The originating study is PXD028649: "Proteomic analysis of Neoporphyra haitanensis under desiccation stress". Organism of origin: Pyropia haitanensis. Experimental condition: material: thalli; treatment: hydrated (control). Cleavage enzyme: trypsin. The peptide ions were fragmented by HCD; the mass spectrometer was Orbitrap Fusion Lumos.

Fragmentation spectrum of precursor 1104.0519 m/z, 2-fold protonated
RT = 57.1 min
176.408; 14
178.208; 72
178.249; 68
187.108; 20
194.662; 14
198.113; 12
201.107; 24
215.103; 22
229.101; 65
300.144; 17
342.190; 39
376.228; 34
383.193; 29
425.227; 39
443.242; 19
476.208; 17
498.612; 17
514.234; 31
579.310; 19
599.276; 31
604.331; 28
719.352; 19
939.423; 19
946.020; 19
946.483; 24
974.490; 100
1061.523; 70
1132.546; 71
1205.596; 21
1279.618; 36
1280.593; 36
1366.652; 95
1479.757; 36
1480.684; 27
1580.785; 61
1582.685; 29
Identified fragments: {"y6": 604.331, "y10": 974.490, "y11": 1061.523, "y12": 1132.546, "y13": 1279.618, "y14": 1366.652, "y16": 1580.785, "b2": 215.103, "b4": 383.193, "b5": 514.234, "a2": 187.108, "internal PM-CO": 201.107, "internal PM": 229.101}
ID: DVAPMITLSFASPASDLDGTAK
Est. probability: 99%
Other candidates: n/a
Mods: none
Formula: C96H155N23O34S
Calculated monoisotopic mass: 2206.0828 Da
Error: +2.9 ppm
Bond coverage: 10 of 21
Source protein: Uncharacterized protein (I4F81_006292, A0ACC3C0W0)
Location: 62-83
Neutral mass: 2206.089 Da
Order taken from the database: D1-V2, A3-P4, T7-L8, P13-D16, L17-K22